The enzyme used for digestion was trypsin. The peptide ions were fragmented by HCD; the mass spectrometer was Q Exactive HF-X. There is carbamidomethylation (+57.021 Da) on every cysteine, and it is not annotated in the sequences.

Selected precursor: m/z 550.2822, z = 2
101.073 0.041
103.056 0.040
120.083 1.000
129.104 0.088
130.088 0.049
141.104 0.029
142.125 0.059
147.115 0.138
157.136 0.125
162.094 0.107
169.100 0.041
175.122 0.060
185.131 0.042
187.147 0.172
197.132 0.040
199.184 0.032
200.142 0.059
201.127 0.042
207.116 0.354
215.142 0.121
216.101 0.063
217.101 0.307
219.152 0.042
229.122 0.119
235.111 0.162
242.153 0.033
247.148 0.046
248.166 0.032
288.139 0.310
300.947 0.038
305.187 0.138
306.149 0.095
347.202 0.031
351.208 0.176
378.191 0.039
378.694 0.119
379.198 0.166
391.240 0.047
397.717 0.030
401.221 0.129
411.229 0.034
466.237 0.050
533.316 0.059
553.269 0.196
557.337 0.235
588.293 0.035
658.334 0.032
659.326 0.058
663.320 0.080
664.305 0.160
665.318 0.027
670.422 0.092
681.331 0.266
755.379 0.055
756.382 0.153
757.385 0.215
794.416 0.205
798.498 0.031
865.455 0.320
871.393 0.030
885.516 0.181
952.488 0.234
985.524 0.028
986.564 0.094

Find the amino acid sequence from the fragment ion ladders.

The precursor appears at m/z 550.2822 with charge 2+; its neutral mass is 1098.550 Da.

y ions: C-terminus first, starting mass water plus a proton (19.018):
y1 147.115: +128.097 = K
y3 351.208: +204.093 = a gap that fits F + G (order open)
y4 466.237: +115.029 = D
y5 553.269: +87.032 = S
y6 681.331: +128.062 = Q
y7 794.416: +113.085 = L/I
y8 865.455: +71.039 = A
y9 952.488: +87.033 = S
The gap from the last y ion to the whole peptide (MH+) is 147.07, which corresponds to F

b ladder, read from the N-terminal end, beginning with a proton (1.007):
b2 235.111: +234.104 = a gap that fits A + Y, or F + S, or H + P (order open)
b3 306.149: +71.038 = A

Putting the steps together: FSALQSD[204.093 Da]K. This is not a full sequence. L stands for leucine or isoleucine, which have the same mass.

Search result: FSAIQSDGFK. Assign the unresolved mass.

204.093 = GF (calculated 204.090)
Its calculated mass is 1098.535 Da, and the precursor gives 1098.550.

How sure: confident
Assigned peaks: 120.083 = Imm-F; 207.116 = a2; 865.455 = y8; 288.139 = b3-18; 217.101 = b2-18; 681.331 = y6; 952.488 = y9; 794.416 = y7; 553.269 = y5; 351.208 = y3; 235.111 = b2; 664.305 = y6-17; 147.115 = y1; 401.221 = b4-18; 157.136 = internal AI-28; 306.149 = b3; 129.104 = y1-18; 663.320 = y6-18; 216.101 = internal QS; 466.237 = y4; 130.088 = y1-17; 185.131 = internal AI; 101.073 = Imm-Q; 242.153 = internal IQ